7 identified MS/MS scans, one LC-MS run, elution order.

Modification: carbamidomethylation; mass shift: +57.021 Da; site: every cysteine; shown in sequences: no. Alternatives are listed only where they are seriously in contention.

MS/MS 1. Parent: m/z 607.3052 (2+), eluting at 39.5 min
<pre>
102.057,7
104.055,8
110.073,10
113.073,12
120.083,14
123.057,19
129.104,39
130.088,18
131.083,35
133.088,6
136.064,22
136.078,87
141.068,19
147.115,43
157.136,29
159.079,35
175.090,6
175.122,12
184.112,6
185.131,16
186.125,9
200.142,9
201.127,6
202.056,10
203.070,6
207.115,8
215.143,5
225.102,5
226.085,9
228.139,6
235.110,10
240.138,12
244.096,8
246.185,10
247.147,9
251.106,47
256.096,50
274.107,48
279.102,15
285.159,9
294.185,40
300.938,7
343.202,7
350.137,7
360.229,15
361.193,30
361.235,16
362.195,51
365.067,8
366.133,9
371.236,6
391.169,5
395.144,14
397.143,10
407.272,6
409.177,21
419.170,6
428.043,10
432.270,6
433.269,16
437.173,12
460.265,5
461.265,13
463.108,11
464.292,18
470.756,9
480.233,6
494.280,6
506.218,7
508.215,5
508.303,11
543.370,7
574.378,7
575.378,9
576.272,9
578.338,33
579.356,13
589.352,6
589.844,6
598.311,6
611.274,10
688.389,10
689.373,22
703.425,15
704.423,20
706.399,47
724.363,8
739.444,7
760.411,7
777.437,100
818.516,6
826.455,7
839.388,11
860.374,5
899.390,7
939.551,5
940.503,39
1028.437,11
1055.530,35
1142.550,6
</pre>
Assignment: ASDYAQNGIFK [99%]
Fragment matches: 120.083 (Imm-F), 129.104 (y1-H2O), 130.088 (y1-NH3), 131.083 (a2), 136.078 (Imm-Y), 141.068 (b2-H2O), 147.115 (y1), 159.079 (b2), 203.070 (internal SD), 207.115 (internal YA-CO), 235.110 (internal YA), 251.106 (internal DY-CO), 256.096 (b3-H2O), 274.107 (b3), 279.102 (internal DY), 285.159 (internal NGI), 294.185 (y2), 350.137 (internal DYA), 366.133 (internal SDY), 407.272 (y3), 409.177 (a4), 437.173 (b4), 464.292 (y4), 470.756 (y8^2), 508.215 (b5), 578.338 (y5), 689.373 (y6-NH3), 706.399 (y6), 760.411 (y7-NH3), 777.437 (y7), 940.503 (y8), 1055.530 (y9)

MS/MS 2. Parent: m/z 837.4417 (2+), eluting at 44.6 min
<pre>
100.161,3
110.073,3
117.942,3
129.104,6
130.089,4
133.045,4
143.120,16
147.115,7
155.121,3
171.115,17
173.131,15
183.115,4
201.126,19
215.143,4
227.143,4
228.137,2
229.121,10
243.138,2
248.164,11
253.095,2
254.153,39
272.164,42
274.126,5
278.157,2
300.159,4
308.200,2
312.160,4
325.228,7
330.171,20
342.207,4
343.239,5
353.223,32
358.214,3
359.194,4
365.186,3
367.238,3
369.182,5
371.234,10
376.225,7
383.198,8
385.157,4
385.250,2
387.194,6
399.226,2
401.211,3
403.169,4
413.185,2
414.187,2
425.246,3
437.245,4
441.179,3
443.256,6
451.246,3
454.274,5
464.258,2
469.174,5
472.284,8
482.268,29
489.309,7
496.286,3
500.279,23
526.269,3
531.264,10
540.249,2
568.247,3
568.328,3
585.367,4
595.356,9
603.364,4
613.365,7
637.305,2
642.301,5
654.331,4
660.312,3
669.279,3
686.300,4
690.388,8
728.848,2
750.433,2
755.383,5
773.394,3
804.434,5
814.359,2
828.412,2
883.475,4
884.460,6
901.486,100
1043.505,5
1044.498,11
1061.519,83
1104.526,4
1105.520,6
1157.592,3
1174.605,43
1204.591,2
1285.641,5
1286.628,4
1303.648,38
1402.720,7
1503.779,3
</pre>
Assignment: GITVEICPNSNLQTK [99%]
Fragment matches: 129.104 (y1-H2O), 130.089 (y1-NH3), 133.045 (Imm-C(cam)), 143.120 (a2), 147.115 (y1), 171.115 (b2), 173.131 (internal TV-CO), 183.115 (internal TV-H2O), 201.126 (internal TV), 215.143 (internal IT), 228.137 (internal NL), 229.121 (internal VE), 243.138 (internal EI), 248.164 (y2), 254.153 (b3-H2O), 272.164 (b3), 274.126 (internal IC), 312.160 (internal TVE-H2O), 330.171 (internal TVE), 342.207 (internal VEI), 343.239 (a4), 353.223 (b4-H2O), 358.214 (y3-H2O), 359.194 (y3-NH3), 371.234 (b4), 376.225 (y3), 385.157 (internal EIC-H2O), 403.169 (internal EIC), 413.185 (internal PNSN), 443.256 (internal ITVE), 451.246 (y8^2), 472.284 (y4-NH3), 482.268 (b5-H2O), 489.309 (y4), 500.279 (b5), 526.269 (internal PNSNL), 531.264 (y9^2), 585.367 (a6), 595.356 (b6-H2O), 613.365 (b6), 654.331 (internal PNSNLQ), 690.388 (y6), 755.383 (b7-H2O), 773.394 (b7), 804.434 (y7), 883.475 (y8-H2O), 884.460 (y8-NH3), 901.486 (y8), 1043.505 (y9-H2O), 1044.498 (y9-NH3), 1061.519 (y9), 1174.605 (y10), 1285.641 (y11-H2O), 1286.628 (y11-NH3), 1303.648 (y11), 1402.720 (y12), 1503.779 (y13)

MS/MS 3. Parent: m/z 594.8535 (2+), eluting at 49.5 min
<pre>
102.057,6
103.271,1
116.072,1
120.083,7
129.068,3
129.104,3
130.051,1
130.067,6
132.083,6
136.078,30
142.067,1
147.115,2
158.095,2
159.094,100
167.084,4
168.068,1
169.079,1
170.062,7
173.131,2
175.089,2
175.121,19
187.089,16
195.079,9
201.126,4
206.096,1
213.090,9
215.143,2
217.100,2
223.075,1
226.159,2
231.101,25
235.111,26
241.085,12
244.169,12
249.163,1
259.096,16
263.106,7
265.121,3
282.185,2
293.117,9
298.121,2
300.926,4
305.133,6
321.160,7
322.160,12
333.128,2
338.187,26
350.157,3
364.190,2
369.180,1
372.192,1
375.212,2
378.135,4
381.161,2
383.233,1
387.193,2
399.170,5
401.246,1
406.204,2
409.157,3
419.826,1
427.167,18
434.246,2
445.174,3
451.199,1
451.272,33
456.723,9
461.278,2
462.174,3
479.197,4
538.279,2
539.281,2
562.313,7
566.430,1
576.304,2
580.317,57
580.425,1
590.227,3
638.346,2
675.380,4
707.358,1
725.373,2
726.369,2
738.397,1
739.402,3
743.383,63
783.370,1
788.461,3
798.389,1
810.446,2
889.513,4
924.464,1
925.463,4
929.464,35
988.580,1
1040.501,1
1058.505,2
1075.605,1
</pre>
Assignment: LSVTIVDSLNK [90%]
Fragment matches: 129.104 (y1-H2O), 147.115 (y1), 173.131 (a2), 201.126 (b2), 282.185 (b3-H2O), 338.187 (y6^2), 383.233 (b4-H2O), 401.246 (b4), 461.278 (y4), 576.304 (y5), 675.380 (y6), 788.461 (y7), 889.513 (y8), 988.580 (y9), 1075.605 (y10)
Probably mixed in: EEWYEIYR, charge 2, m/z 594.28; its peaks: 175.121 (y1), 259.096 (b2), 445.174 (b3), 451.272 (y3), 580.317 (y4), 743.383 (y5), 929.464 (y6), 1058.505 (y7)

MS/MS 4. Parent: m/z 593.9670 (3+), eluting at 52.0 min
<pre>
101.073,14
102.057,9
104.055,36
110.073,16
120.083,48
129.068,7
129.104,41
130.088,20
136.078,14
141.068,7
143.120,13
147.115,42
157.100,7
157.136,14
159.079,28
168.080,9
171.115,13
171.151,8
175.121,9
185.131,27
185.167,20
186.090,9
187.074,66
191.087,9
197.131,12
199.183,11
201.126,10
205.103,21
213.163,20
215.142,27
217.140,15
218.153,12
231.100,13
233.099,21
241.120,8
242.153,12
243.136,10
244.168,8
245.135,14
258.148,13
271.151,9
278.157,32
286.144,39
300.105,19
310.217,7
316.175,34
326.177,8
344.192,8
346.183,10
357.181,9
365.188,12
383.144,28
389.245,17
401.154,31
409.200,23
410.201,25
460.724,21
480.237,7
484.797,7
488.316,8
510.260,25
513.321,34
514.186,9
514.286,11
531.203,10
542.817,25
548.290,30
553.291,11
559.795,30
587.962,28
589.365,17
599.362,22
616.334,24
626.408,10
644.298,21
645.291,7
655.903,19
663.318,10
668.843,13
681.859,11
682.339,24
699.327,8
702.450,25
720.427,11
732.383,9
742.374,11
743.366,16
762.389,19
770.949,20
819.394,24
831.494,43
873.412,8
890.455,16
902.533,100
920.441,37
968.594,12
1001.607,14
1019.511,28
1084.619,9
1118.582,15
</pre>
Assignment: QGMTMIVVTHEMGFAK [99%]
Fragment matches: 101.073 (a1), 102.057 (Imm-E), 104.055 (Imm-M), 110.073 (Imm-H), 120.083 (Imm-F), 129.104 (y1-H2O), 130.088 (y1-NH3), 147.115 (y1), 168.080 (b2-H2O), 186.090 (b2), 201.126 (y2-NH3), 218.153 (y2), 300.105 (b3-NH3), 346.183 (internal TMI), 401.154 (b4-NH3), 410.201 (y7^2), 460.724 (y8^2), 510.260 (y9^2), 553.291 (y5), 559.795 (y10^2), 587.962 (parent-H2O^3), 616.334 (y11^2), 644.298 (b6-H2O), 681.859 (y12^2), 682.339 (y6), 699.327 (b13-H2O^2), 732.383 (y13^2), 743.366 (b7-H2O), 819.394 (y7), 920.441 (y8), 1019.511 (y9), 1118.582 (y10)

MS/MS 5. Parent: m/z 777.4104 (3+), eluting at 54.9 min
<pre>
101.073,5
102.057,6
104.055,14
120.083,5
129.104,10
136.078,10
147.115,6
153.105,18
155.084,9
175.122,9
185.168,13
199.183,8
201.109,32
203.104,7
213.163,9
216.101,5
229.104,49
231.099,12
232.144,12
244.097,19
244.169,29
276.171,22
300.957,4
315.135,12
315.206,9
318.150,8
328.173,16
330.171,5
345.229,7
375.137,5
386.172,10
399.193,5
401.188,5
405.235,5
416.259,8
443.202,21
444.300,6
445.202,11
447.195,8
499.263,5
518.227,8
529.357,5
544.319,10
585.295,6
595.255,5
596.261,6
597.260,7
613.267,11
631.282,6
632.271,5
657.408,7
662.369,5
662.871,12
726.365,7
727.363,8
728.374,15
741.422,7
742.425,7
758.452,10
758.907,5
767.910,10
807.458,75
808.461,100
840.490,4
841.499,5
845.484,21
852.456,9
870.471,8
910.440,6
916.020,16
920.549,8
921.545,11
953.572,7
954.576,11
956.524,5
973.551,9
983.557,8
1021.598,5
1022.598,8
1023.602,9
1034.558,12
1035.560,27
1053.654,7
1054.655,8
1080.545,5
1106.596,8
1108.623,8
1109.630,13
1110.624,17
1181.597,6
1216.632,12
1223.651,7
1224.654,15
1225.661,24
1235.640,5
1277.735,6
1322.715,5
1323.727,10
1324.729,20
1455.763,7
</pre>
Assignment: IVNEELTALMGGEQSTIQTAPK [99%]
Fragment matches: 101.073 (Imm-Q), 102.057 (Imm-E), 104.055 (Imm-M), 129.104 (y1-H2O), 147.115 (y1), 185.168 (a2), 213.163 (b2), 244.169 (y2), 315.206 (y3), 416.259 (y4), 544.319 (y5), 585.295 (b5), 657.408 (y6), 741.422 (y7-NH3), 758.452 (y7), 845.484 (y8), 852.456 (b8-H2O), 870.471 (b8), 956.524 (y9-NH3), 973.551 (y9), 983.557 (b9), 1216.632 (y12)

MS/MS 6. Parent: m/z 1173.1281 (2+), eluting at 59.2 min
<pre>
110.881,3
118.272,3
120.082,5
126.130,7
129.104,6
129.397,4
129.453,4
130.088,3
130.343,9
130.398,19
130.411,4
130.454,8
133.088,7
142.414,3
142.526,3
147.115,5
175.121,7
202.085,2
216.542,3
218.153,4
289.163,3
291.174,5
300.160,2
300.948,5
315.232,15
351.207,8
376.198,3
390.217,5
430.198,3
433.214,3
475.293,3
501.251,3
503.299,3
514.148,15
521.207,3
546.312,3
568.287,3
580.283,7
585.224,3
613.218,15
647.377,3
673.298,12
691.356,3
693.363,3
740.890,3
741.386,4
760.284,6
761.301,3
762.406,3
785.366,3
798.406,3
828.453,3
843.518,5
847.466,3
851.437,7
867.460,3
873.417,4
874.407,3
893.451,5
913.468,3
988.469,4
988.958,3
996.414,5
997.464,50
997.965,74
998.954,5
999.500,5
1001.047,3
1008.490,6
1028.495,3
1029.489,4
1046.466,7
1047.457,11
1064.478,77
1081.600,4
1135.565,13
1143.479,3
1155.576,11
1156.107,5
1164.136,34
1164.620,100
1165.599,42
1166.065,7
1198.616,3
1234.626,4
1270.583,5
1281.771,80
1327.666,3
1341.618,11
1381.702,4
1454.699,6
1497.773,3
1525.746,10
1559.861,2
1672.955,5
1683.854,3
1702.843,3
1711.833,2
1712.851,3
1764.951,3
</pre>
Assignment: QSERGDIYDPLVEQLLLSNR [90%]
Fragment matches: 175.121 (y1), 289.163 (y2), 376.198 (y3), 501.251 (b4), 673.298 (b6), 843.518 (y7), 1001.047 (y17^2), 1046.466 (b9-H2O), 1047.457 (b9-NH3), 1064.478 (b9), 1164.620 (parent-NH3^2), 1281.771 (y11), 1559.861 (y13), 1672.955 (y14)

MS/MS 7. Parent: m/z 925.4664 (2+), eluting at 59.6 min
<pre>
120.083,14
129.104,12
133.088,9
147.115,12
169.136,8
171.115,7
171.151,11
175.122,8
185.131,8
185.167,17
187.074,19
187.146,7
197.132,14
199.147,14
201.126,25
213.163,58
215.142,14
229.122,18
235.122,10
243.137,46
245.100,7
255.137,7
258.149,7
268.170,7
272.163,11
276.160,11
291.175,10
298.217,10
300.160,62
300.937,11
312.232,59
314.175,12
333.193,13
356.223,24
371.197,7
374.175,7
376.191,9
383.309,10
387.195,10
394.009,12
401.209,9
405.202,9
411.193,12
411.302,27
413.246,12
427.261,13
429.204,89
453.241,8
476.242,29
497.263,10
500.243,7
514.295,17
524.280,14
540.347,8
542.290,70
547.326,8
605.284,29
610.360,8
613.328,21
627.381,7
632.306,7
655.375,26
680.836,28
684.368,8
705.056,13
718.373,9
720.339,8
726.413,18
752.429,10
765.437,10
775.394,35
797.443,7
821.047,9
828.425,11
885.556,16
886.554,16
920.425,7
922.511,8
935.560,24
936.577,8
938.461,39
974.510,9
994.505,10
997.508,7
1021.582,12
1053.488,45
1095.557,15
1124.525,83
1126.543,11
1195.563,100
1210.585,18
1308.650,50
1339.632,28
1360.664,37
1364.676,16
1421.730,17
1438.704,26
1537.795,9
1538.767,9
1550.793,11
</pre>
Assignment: DAIELLAADYGIEAEEK [99%]
Fragment matches: 129.104 (y1-H2O), 147.115 (y1), 171.115 (internal GI), 185.131 (internal AI), 187.074 (b2), 215.142 (internal IE-CO), 243.137 (internal IE), 258.149 (y2-H2O), 272.163 (a3), 276.160 (y2), 298.217 (internal LLA), 300.160 (b3), 314.175 (internal AIE), 356.223 (internal IEL), 371.197 (internal LAAD), 387.195 (y3-H2O), 401.209 (a4), 405.202 (y3), 411.193 (b4-H2O), 427.261 (internal AIEL), 429.204 (b4), 476.242 (y4), 514.295 (a5), 524.280 (b5-H2O), 542.290 (b5), 605.284 (y5), 627.381 (a6), 655.375 (b6), 718.373 (y6), 726.413 (b7), 775.394 (y7), 938.461 (y8), 1053.488 (y9), 1124.525 (y10), 1195.563 (y11), 1308.650 (y12), 1421.730 (y13), 1550.793 (y14)
Probably mixed in: VLVVVEDTNDFATLSAR, charge 2, m/z 925.00; its peaks: 175.122 (y1), 213.163 (b2), 312.232 (b3), 333.193 (y3), 411.302 (b4), 547.326 (y5), 765.437 (y7), 994.505 (y9), 1095.557 (y10), 1210.585 (y11), 1339.632 (y12), 1438.704 (y13)

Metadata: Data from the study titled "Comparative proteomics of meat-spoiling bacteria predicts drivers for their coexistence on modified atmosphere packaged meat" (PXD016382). Conditions of this sample: material: bacterial cells; medium: meat simulation medium; time: exponential growth phase. The digesting enzyme was trypsin. Spectra from Q Exactive HF-X, fragmentation method HCD.